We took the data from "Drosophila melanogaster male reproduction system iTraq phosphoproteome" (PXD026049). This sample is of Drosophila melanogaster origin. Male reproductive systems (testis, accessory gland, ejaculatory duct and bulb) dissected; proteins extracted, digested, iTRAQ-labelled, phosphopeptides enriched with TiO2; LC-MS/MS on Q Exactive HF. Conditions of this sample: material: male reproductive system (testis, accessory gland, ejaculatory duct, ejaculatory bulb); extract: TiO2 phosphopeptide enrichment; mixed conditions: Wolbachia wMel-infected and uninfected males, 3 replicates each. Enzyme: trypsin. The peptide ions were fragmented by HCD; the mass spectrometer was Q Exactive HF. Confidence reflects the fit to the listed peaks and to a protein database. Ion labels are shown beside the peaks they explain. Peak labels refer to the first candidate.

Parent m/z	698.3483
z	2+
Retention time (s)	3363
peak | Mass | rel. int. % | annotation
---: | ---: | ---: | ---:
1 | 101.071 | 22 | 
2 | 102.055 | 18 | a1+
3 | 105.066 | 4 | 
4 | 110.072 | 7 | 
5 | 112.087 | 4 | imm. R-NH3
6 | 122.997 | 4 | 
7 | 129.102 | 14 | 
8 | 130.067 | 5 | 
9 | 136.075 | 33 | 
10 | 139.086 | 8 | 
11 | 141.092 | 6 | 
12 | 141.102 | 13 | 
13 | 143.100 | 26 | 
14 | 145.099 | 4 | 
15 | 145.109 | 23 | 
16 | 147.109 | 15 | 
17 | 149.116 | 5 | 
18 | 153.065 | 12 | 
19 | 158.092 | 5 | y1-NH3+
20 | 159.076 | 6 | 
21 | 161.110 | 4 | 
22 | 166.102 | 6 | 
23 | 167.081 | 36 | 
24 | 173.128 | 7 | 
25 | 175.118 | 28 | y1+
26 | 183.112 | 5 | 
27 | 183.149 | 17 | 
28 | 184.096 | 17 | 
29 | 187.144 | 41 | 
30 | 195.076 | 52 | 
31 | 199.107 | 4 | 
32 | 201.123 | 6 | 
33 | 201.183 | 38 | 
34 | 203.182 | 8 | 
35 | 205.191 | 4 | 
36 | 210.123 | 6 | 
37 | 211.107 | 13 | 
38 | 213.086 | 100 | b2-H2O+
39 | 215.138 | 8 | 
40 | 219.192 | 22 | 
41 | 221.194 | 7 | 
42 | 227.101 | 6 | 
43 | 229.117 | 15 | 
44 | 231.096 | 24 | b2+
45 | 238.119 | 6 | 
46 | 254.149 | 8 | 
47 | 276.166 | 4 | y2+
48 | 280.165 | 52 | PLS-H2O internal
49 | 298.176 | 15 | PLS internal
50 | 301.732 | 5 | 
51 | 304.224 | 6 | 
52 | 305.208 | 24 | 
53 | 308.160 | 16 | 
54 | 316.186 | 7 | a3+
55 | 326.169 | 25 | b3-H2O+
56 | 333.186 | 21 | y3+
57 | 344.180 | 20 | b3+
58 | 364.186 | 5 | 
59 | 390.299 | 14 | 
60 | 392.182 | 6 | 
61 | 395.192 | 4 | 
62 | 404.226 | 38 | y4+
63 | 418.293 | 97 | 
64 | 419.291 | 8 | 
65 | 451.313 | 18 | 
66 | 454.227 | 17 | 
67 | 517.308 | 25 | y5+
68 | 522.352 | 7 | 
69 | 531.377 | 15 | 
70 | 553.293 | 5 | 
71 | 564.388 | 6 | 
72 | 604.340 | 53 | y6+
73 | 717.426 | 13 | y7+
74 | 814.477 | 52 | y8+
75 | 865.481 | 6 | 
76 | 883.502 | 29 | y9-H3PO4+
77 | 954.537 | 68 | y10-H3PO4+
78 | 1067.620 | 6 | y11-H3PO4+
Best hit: (ac)-STLAS(ph)PLSIAGTR (99%)
Modifications: acetylation on the N-terminus and phosphorylation on S5 | Molecular formula: C56H99N16O23P | Theoretical neutral mass: 1394.6807 Da | Error: +1.0 ppm | Intensity explained: 43% | Backbone bonds with an ion: 10 of 12 | Measured neutral mass: 1394.682 Da